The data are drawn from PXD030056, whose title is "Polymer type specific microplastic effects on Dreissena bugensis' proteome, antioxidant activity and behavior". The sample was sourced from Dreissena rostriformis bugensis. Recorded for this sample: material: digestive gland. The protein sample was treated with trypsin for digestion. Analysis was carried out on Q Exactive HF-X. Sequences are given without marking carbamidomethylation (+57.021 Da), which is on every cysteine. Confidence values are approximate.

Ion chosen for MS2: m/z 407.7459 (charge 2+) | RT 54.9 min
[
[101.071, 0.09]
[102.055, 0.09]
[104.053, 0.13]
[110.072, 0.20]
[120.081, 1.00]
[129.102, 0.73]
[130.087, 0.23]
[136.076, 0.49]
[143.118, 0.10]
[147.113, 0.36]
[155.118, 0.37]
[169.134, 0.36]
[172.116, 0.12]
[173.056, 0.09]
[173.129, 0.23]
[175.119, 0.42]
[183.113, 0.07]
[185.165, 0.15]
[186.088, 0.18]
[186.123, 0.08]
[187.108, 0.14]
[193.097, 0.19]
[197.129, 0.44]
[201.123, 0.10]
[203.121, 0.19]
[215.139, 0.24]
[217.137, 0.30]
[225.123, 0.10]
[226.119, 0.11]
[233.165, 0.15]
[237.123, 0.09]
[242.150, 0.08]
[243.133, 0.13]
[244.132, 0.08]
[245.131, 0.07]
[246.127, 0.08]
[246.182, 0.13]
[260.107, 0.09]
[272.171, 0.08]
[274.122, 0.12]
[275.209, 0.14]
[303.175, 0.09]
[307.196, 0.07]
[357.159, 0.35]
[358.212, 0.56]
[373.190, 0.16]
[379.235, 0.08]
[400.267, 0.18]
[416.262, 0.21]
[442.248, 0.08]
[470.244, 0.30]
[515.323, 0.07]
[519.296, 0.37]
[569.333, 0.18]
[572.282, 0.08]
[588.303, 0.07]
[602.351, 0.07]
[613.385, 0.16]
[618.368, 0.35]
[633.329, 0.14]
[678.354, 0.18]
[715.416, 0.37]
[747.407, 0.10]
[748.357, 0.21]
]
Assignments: 147.113 is y1, 246.182 is y2, 519.296 is y4, 618.368 is y5, 715.416 is y6, 358.212 is y6^2, 197.129 is b2, 129.102 is y1-H2O, 130.087 is y1-NH3, 169.134 is a2, 357.159 is internal PVC, 373.190 is internal VCI, 470.244 is internal PVCI
Proposed sequence: VPVCIVK - 0.98
PTMs: only the fixed ones; Formula: C37H67N9O9S; Calculated monoisotopic mass: 813.4782 Da; Precursor mass error: -1.2 ppm; Explained intensity: 36%; Cleavages seen: 5 of 6; Precursor neutral mass: 813.477 Da; Peptide ends: one end was not made by the enzyme